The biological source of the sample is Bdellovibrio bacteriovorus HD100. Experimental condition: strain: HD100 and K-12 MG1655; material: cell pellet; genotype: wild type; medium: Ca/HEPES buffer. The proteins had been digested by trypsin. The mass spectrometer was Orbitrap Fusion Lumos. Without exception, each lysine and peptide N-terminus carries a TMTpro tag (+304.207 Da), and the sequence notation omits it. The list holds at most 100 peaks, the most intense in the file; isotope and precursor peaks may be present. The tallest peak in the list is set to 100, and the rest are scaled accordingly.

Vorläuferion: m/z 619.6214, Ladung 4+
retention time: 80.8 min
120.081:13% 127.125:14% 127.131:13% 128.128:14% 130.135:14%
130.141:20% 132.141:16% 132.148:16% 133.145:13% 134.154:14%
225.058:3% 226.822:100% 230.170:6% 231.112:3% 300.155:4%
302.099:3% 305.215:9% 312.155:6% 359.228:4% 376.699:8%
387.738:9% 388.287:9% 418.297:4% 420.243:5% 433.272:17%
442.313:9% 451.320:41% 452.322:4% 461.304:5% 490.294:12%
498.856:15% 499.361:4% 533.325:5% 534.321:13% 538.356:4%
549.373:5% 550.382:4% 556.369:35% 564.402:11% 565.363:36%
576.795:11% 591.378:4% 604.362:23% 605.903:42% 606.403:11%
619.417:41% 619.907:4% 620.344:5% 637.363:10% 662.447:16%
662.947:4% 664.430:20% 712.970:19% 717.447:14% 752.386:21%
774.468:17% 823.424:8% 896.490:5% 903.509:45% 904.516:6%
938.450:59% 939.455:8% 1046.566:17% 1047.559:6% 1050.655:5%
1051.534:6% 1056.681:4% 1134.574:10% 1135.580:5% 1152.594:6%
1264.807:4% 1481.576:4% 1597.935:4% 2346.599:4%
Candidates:
#1 QGFDADITIVDLKK 99%
Mods: only the fixed ones
Intensity explained: 52%
Bond coverage: 13 of 13
Species: Bdellovibrio bacteriovorus
Explained peaks: 120.081 F immonium; 127.125 reporter; 127.131 reporter; 128.128 reporter; 130.135 reporter; 130.141 reporter; 132.141 reporter; 132.148 reporter; 133.145 reporter; 134.154 reporter; 300.155 int(ADI); 302.099 int(DAD); 305.215 whole tag; 433.272 b1; 442.313 y2++; 451.320 y1; 452.322 y1 isotope; 490.294 b2; 498.856 y3++; 499.361 y3++ isotope; 556.369 y4++; 605.903 y5++; 606.403 y5++ isotope; 637.363 b3; 662.447 y6++; 662.947 y6++ isotope; 712.970 y7++; 752.386 b4; 823.424 b5; 938.450 b6; 939.455 b6 isotope; 1051.534 b7; 1134.574 b8-H2O; 1135.580 b8-H2O isotope; 1152.594 b8